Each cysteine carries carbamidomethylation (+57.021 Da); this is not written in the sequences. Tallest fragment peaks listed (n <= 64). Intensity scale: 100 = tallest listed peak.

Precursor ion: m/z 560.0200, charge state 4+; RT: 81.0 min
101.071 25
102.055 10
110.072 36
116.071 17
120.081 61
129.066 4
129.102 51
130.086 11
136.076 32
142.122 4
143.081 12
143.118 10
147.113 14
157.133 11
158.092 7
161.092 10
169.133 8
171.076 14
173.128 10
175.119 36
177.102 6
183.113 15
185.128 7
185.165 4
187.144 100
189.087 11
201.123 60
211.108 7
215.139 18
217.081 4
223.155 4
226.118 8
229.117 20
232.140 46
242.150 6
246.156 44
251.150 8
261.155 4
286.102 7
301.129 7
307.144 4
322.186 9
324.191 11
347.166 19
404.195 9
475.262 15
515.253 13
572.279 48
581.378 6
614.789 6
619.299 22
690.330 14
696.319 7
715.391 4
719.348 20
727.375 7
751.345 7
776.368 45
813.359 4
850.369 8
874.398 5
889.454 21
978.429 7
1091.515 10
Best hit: TLSTDSIQYHLQMEDKN(deam)GR
Estimated confidence: near certain
Competing matches: none in contention
Mass error: +3.5 ppm | Backbone bonds with an ion: 10 of 18 | From protein: Fibronectin type-III domain-containing protein 3A (FNDC3A, Q9Y2H6) | Residues: 978-996 | Protein's organism: Homo sapiens | Measured neutral mass: 2236.051 Da | Residues whose order the peaks leave open: T1-L2, S3-Q8, M13-D15
Marked peaks: imm Q at 101.071 | imm E at 102.055 | imm H at 110.072 | imm Y at 136.076 | y1-NH3 at 158.092 | y1 at 175.119 | a2 at 187.144 | b2 at 215.139 | y2 at 232.140 | y3 at 347.166 | y4 at 475.262 | y5-H2O at 572.279 | y10^2 at 614.789 | y11^2 at 696.319 | b13-NH3^2 at 751.345 | y7 at 850.369 | y8 at 978.429 | y9 at 1091.515

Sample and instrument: The analysed material came from Homo sapiens. Sample details: material: fibroblast cells; treatment: interleukin 1-beta; extract: nuclear protein fraction; method: data-dependent LC-MS/MS, Q Exactive, label-free. Peptides were produced with trypsin as the protease. Note that fragmentation was by HCD.